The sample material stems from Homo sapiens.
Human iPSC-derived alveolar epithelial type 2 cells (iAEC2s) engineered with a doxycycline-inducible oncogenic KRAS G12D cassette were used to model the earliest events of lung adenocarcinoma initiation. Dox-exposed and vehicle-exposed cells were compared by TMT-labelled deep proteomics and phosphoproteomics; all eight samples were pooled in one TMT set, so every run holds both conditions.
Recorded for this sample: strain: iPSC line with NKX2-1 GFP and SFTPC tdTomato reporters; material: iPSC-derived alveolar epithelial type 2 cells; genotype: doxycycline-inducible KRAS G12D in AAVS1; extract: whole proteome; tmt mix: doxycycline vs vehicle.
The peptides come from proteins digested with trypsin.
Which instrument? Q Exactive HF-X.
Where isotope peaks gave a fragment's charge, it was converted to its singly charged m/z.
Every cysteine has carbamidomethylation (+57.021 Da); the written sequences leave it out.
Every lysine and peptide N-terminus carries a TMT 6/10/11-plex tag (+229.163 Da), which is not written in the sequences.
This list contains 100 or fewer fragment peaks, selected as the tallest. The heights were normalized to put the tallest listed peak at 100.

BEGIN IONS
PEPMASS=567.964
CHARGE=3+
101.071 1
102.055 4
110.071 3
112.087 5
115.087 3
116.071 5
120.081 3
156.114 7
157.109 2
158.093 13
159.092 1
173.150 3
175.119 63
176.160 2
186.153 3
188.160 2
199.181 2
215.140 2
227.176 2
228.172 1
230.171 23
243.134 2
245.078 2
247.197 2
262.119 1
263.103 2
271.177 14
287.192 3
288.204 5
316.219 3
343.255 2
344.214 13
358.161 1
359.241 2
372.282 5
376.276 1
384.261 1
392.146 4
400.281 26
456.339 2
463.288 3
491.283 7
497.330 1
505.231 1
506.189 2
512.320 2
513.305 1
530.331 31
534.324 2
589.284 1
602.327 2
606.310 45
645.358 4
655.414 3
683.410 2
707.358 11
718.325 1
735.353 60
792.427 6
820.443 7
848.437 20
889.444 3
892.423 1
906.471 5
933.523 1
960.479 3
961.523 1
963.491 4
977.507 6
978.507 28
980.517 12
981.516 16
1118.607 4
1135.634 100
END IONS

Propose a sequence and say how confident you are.
GLPWQSSDQDIAR [95%]

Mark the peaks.
175.119	y1
359.241	y3
602.327	y5
287.192	b1
400.281	b2
497.330	b3
683.410	b4
157.109	y1-H2O
158.093	y1-NH3
372.282	a2
655.414	a4
101.071	imm. Q
112.087	imm. R-NH3
159.092	imm. W
230.171	cleaved tag

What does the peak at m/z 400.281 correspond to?
m/z 400.281 is identified as b2, representing the first 2 residues (GL), charge 1+.

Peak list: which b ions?
b1, b2, b3 and b4.

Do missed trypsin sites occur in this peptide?
Missed cleavages: none.